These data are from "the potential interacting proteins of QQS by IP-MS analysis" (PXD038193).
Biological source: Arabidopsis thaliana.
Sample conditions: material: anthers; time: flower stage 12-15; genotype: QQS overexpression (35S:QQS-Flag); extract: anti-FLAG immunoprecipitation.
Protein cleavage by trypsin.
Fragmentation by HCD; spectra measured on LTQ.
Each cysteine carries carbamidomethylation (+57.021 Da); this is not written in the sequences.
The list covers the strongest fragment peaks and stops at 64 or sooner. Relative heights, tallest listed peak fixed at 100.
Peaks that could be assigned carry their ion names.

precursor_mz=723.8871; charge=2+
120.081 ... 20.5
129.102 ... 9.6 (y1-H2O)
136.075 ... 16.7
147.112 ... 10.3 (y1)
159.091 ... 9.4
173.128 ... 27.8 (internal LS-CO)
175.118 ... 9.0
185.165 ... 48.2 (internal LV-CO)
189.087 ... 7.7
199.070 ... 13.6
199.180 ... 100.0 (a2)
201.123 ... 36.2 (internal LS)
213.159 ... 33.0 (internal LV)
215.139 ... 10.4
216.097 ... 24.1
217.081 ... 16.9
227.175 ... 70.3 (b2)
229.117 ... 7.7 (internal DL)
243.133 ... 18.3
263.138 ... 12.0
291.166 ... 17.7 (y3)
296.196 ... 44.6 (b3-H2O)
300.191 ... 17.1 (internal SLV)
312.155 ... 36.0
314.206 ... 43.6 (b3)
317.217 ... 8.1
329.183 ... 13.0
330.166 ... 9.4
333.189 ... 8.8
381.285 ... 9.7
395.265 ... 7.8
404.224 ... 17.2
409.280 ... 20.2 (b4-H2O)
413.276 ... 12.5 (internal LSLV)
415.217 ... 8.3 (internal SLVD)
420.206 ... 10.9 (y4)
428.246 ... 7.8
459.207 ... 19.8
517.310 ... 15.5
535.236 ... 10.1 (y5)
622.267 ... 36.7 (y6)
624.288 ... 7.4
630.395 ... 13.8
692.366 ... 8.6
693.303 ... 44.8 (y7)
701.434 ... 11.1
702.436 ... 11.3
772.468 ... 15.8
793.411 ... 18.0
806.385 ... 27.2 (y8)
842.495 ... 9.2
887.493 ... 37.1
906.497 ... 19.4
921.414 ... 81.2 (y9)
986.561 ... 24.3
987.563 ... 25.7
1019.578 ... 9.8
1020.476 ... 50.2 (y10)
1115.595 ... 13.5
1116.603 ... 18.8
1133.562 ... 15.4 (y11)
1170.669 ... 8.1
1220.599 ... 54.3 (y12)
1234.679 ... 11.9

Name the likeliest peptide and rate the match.
LLSLVDLASDESGK
Est. probability: 99%
Could also be: none found
Likely co-fragmented peptide: DTLEVDAALIATGR/2 at m/z 722.89, with y1 175.118, b2 217.081, b3 330.166, y3 333.189, y4 404.224, b4 459.207, y5 517.310, y6 630.395, y8 772.468, y9 887.493, y10 986.561